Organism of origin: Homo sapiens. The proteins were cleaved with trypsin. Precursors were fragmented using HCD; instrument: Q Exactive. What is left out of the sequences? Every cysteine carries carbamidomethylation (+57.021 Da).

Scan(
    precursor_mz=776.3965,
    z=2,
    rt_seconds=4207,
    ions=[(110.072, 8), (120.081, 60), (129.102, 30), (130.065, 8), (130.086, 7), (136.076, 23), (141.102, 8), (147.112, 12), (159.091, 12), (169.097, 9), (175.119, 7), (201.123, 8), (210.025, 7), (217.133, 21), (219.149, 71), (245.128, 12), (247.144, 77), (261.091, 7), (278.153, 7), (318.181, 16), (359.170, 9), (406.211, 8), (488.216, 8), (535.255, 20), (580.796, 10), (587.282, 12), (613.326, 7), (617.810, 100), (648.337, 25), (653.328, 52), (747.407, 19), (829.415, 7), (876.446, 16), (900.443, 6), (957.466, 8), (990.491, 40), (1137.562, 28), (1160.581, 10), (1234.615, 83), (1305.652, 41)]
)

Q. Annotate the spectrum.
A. 617.810: y10++, 1234.615: y10, 247.144: b2, 219.149: a2, 120.081: immonium F, 653.328: y11++, 1305.652: y11, 990.491: y8, 129.102: y1-H2O, 1137.562: y9, 648.337: y5, 217.133: int PF-CO, 535.255: y4, 747.407: y6, 876.446: y7, 318.181: b3, 147.112: y1, 245.128: int PF, 587.282: int PFNEV, 169.097: int AP, 359.170: int PFN, 406.211: y3, 488.216: int PFNE, 141.102: int AP-CO, 130.086: y1-NH3, 278.153: y2

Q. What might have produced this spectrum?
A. FVAPFNEVIEQMK, probability 99%

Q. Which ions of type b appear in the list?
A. b2 and b3.

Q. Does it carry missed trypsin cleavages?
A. Zero.

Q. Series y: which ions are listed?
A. y1, y2, y3, y4, y5, y6, y7, y8, y9, y10 and y11.

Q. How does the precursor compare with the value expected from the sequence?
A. Since the calculated m/z is 776.3974, the error works out to -1.2 ppm.